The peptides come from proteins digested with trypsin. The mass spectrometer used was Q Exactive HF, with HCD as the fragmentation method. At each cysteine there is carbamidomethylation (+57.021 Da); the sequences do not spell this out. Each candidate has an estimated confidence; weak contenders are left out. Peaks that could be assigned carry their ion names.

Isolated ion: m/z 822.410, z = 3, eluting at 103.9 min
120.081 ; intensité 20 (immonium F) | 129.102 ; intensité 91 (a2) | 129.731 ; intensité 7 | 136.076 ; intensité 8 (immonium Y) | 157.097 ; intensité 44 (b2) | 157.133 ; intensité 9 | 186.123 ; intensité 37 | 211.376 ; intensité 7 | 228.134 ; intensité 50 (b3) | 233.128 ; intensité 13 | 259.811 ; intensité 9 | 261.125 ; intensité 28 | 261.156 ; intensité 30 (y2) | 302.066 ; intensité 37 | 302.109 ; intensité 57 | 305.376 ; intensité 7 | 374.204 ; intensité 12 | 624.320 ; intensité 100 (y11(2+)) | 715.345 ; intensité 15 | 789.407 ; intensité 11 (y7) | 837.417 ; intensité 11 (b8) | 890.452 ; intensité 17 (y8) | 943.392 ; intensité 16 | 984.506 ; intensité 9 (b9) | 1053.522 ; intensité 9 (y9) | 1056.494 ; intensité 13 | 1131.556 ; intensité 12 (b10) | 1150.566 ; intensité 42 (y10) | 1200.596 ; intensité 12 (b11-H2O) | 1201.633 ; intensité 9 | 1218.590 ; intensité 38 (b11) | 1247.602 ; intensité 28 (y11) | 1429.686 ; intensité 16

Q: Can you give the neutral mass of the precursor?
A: The calculation (m/z − 1.00728) × 3 returns 2464.208 Da.

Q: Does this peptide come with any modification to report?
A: No modification to report.

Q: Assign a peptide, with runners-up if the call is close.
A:
- GVAIEMVHFFSPPYTSEQALNK (99%)

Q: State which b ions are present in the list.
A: b2, b3, b8, b9, b10 and b11.

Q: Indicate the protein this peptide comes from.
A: Probable tRNA sulfurtransferase (thiI, A0A3S6QTE5, Liquorilactobacillus hordei), residues 201 to 222.

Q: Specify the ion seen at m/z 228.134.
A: m/z 228.134 = b3; the first 3 residues (GVA), charge 1+.

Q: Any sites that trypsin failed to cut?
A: None were missed.